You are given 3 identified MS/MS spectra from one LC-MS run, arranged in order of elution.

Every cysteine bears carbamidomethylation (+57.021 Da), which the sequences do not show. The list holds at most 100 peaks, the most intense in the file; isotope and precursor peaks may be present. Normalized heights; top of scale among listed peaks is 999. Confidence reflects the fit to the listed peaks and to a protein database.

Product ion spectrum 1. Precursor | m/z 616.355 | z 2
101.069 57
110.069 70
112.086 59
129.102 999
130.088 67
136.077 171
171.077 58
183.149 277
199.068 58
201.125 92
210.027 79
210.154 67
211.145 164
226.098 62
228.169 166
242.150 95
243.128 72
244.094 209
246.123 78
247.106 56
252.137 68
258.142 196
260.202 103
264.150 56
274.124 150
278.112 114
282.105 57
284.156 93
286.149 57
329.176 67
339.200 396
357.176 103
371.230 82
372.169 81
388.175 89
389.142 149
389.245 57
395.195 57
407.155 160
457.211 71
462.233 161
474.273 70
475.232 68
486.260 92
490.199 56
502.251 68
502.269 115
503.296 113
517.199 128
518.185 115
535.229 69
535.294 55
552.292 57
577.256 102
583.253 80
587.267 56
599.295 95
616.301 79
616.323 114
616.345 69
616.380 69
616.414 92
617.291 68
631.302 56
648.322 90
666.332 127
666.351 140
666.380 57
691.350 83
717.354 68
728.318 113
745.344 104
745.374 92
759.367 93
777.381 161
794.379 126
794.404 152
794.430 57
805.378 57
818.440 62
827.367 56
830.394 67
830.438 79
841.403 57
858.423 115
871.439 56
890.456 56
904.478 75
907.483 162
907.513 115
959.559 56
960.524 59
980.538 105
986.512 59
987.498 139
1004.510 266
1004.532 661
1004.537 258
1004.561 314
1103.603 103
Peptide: KVPLQYNELK - almost certain, 99%
Calculated monoisotopic mass: 1230.6972 Da | Observed mass: 1230.695 Da | Residues the ladder does not order: Y6-K10
Annotated peaks:
ion	m/z
y_5	666.351
y_6	794.404
y_7	907.483
y_8	1004.537
y_9	1103.603
b_2	228.169
y_1-H2O	129.102
y_1-NH3	130.088
y_3-H2O	371.230
y_4-NH3	486.260
y_6-NH3	777.381
y_7-NH3	890.456
y_8-NH3	987.498
b_2-NH3	211.145
Imm-Q	101.069
Imm-Y	136.077

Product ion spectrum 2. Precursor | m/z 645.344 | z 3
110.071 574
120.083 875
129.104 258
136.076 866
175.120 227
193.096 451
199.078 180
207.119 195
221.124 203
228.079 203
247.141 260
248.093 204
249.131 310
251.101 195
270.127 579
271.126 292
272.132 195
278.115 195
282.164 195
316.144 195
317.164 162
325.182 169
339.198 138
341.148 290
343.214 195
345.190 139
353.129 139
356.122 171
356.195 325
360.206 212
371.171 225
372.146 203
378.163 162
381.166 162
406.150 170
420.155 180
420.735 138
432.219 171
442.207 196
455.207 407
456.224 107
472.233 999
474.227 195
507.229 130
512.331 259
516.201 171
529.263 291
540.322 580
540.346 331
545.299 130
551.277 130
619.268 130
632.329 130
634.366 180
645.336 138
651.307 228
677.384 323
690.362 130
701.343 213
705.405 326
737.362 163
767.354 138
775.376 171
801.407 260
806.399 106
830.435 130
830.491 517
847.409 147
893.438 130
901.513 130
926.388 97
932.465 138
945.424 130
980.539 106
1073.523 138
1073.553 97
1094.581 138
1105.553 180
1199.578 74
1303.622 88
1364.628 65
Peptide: RAQLAHYNFQFVVGQR - highly likely, 90%
Calculated monoisotopic mass: 1933.0071 Da | Observed mass: 1933.010 Da | Residues the ladder does not order: R1-A5, F11-V13, G14-Q15
Annotated peaks:
ion	m/z
y_1	175.120
y_3	360.206
y_6	705.405
y_8	980.539
y_9	1094.581
b_5	540.322
b_6	677.384
b_6²⁺	339.198
b_7²⁺	420.735
b_9²⁺	551.277
a_5	512.331
Imm-H	110.071
Imm-F	120.083
Imm-Y	136.076

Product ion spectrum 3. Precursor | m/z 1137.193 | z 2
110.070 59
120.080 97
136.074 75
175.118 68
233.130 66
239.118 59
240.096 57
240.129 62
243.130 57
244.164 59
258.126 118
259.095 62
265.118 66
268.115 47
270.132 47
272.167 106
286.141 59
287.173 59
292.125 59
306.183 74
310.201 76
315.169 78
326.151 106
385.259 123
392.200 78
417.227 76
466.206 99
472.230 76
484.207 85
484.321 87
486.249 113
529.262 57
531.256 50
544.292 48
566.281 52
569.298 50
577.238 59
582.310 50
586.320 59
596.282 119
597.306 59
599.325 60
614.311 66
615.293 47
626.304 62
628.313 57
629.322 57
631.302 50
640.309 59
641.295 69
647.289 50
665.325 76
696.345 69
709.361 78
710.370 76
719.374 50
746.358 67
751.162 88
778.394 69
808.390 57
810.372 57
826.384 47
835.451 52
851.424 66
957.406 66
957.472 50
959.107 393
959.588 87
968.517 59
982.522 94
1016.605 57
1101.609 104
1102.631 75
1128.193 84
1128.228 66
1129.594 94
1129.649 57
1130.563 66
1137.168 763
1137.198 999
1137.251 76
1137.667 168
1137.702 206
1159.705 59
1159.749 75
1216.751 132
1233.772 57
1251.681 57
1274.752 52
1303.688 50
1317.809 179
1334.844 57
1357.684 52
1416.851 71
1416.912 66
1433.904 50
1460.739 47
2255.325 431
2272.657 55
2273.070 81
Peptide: QLDSGLLLVTGPLVINRVPLR - highly likely, 90%
Calculated monoisotopic mass: 2272.3631 Da | Observed mass: 2272.371 Da | Residues the ladder does not order: Q1-L2, S4-L6, G11-R17, P19-L20
Annotated peaks:
ion	m/z
y_1	175.118
y_3	385.259
y_4	484.321
y_11	1233.772
y_12	1334.844
y_13	1433.904
y_18²⁺	959.107
y_19²⁺	1016.605
b_6	614.311
y_10-NH3	1159.749
y_11-NH3	1216.751
y_12-NH3	1317.809
y_13-NH3	1416.851
b_5-NH3	484.207
a_6	586.320
parent-H2O²⁺	1128.193

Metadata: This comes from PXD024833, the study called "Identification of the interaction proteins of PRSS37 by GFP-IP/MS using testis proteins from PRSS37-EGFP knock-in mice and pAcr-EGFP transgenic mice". Sample origin: Mus musculus. Recorded for this sample: material: testis; genotype: PRSS37-EGFP knock-in heterozygous; extract: anti-GFP immunoprecipitation. The protein sample was treated with trypsin for digestion. MS used: TripleTOF 5600.